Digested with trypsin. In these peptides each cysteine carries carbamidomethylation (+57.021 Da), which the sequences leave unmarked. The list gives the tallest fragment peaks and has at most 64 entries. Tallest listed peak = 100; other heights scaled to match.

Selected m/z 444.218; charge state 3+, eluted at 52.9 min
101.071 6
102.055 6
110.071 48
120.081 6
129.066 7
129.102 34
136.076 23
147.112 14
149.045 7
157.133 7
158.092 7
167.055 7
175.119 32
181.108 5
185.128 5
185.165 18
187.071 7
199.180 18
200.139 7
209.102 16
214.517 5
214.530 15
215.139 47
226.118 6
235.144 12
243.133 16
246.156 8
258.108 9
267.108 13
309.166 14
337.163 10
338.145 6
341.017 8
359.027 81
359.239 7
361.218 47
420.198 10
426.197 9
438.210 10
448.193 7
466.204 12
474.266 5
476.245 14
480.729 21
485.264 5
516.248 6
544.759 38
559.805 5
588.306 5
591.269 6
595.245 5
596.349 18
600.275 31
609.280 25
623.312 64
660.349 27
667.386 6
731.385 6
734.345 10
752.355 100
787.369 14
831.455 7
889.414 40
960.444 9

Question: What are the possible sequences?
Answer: IEGAAHEFDSVR - 99%

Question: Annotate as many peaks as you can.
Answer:
- y6, 752.36
- y5, 623.31
- immonium H, 110.07
- y3, 361.22
- a2, 215.14
- y7, 889.41
- y10(2+), 544.76
- y1, 175.12
- y11-H2O(2+), 600.28
- y11(2+), 609.28
- y8(2+), 480.73
- b2, 243.13
- AH internal, 209.10
- y4, 476.25
- HE internal, 267.11
- GAAH internal, 337.16
- precursor-H2O(3+), 438.21
- y6-H2O, 734.35
- y8, 960.44
- EGA internal, 258.11
- EG internal, 187.07
- y1-NH3, 158.09
- GA internal, 129.07
- y9(2+), 516.25
- AHE internal, 338.15
- immonium E, 102.06
- GA-CO internal, 101.07
- immonium F, 120.08
- AH-CO internal, 181.11

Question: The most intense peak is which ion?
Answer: m/z 752.355 is labelled y6, which refers to the last 6 residues (EFDSVR), charge 1+.